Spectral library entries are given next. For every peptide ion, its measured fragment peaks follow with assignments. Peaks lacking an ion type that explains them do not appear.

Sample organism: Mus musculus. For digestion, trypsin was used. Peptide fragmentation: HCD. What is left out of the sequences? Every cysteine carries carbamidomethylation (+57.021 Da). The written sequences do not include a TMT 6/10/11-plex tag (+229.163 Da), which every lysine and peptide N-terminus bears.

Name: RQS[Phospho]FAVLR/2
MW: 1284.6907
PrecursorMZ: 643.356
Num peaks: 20
112.088 82 imm(R-NH3)
157.109 30 y1-H2O
158.093 53 y1-NH3
175.120 369 y1
230.171 142 tag ion
271.178 52 y2-NH3
288.204 37 y2
365.715 52 b4-H3PO4(2+)
386.273 64 b1
401.233 44 b5-H3PO4(2+)
450.220 14 b5(2+)
450.768 53 b6-H3PO4(2+)
507.312 56 b7-H3PO4(2+)
583.351 52 b3-H3PO4
594.366 999 prec-H3PO4(2+)
605.378 42 y5
674.400 42 y6-H3PO4
801.459 27 b5-H3PO4
802.457 71 y7-H3PO4
900.523 30 b6-H3PO4
Probability correct: 0.99

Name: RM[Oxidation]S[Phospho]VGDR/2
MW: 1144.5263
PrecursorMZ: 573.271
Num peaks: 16
112.088 331 imm(R-NH3)
157.109 49 y1-H2O
158.093 95 y1-NH3
175.120 999 y1
230.171 89 tag ion
273.120 35 y2-NH3
347.168 55 y3
358.277 121 a1
386.272 125 b1
437.227 46 b6-H3PO4(2+)
446.236 207 y4
469.310 47 b2-CH4SO
515.259 78 y5-H3PO4
524.284 334 prec-H3PO4(2+)
541.274 71 prec-CH4SO(2+)
873.450 44 b6-H3PO4
Probability correct: 0.99

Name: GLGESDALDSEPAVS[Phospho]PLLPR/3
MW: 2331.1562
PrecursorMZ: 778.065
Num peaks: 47
102.056 140 imm(E)
141.103 117 int(PA-CO)
157.134 62 int(AL-CO)
169.098 186 int(PA)
175.119 148 y1
183.150 28 int(PL-CO)
185.056 30 int(SD-H2O)
185.129 31 int(AL)
187.072 63 int(GE)
203.066 117 int(SD)
211.144 24 int(PL)
229.119 27 int(LD)
230.171 176 tag ion
255.146 120 y2-NH3
268.166 25 int(PAV)
272.172 455 y2
287.193 34 b1
298.141 35 int(EPA)
372.283 56 a2
385.256 79 y3
400.277 138 b2
457.299 160 b3
466.292 24 y9-H3PO4(2+)
515.280 33 y9(2+)
558.345 29 a4
586.342 263 b4
595.395 400 y5
645.378 34 a5
655.363 30 b5-H2O
664.414 162 y6-H3PO4
673.373 98 b5
763.485 183 y7-H3PO4
770.391 33 b6-H2O
788.401 999 b6
834.523 152 y8-H3PO4
841.425 30 b7-H2O
859.438 554 b7
931.575 782 y9-H3PO4
944.524 27 a8
972.523 75 b8
1029.552 72 y9
1087.553 155 b9
1147.645 36 y11-H3PO4
1156.571 35 b10-H2O
1174.580 78 b10
1275.629 25 a11
1303.628 36 b11
Probability correct: 0.99

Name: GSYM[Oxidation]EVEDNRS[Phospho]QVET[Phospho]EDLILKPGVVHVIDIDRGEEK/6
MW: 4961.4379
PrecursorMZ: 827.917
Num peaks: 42
102.056 259 imm(E)
110.072 800 imm(H)
136.076 195 imm(Y)
155.082 215 int(PG)
201.124 60 int(EV-CO)
209.140 162 int(VH-CO)
229.119 100 int(EV)
230.171 999 tag ion
237.135 128 int(VH)
254.150 155 int(PGV)
287.192 62 b1
374.225 97 b2
376.277 252 y1
424.246 279 y5(2+)
471.350 177 int(LK)
505.319 117 y2
509.293 167 a3
513.950 55 y11(3+)
537.291 300 b3
538.302 389 y7(2+)
584.436 64 int(ILK)
595.815 141 y8(2+)
620.327 109 b4-CH4SO
652.359 642 y9(2+)
684.323 104 b4
691.383 164 y4
701.892 628 y10(2+)
749.369 121 b5-CH4SO
750.441 142 y16(3+)
770.424 318 y11(2+)
788.136 367 y17(3+)
812.361 60 b12-H3PO4(2+)
812.867 65 b12-H3PO4(2+)+i
813.365 271 b5
819.952 56 y12(2+)
825.830 134 y18(3+)
826.165 236 y18(3+)+i
863.521 114 y19(3+)
946.529 442 y15(2+)
1092.506 65 b8-CH4SO
1138.963 58 b17-H3PO4(2+)
1156.504 130 b8
Probability correct: 0.99